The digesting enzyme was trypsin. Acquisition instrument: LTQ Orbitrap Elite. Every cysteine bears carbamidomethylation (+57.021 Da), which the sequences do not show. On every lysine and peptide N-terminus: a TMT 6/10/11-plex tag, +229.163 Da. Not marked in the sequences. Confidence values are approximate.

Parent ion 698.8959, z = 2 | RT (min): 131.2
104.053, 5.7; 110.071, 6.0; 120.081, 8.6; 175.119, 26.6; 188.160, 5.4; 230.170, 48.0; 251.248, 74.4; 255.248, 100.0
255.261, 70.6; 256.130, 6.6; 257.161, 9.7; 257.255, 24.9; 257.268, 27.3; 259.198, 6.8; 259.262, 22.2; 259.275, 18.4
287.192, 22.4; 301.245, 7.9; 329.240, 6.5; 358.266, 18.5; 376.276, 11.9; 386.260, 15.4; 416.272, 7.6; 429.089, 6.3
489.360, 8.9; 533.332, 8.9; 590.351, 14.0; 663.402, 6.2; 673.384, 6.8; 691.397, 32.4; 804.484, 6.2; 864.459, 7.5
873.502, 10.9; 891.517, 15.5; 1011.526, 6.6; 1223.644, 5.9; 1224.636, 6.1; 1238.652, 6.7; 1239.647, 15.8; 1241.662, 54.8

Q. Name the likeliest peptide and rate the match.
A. GVFGTISTMVR [99%]

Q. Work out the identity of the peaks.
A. 230.17 [intact tag]; 691.40 [b5+]; 175.12 [y1+]; 287.19 [b1+]; 358.27 [a2+]; 891.52 [b7+]; 386.26 [b2+]; 590.35 [b4+]; 873.50 [b7-H2O+]; 257.16 [y2-NH3+]; 533.33 [b3+]; 120.08 [F immonium]; 864.46 [y8+]; 673.38 [b5-H2O+]; 259.20 [a1+]; 1011.53 [y9+]; 804.48 [b6+]; 663.40 [a5+]; 104.05 [M immonium]

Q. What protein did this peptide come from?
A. Dicarboxylate carrier UCP2 (A0A3Q2DR56), residues 57 to 67.

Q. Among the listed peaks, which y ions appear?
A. y1, y8 and y9.

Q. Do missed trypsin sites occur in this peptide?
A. None present.

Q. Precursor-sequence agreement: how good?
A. Calculation gives m/z 698.8946, hence an error of +1.8 ppm.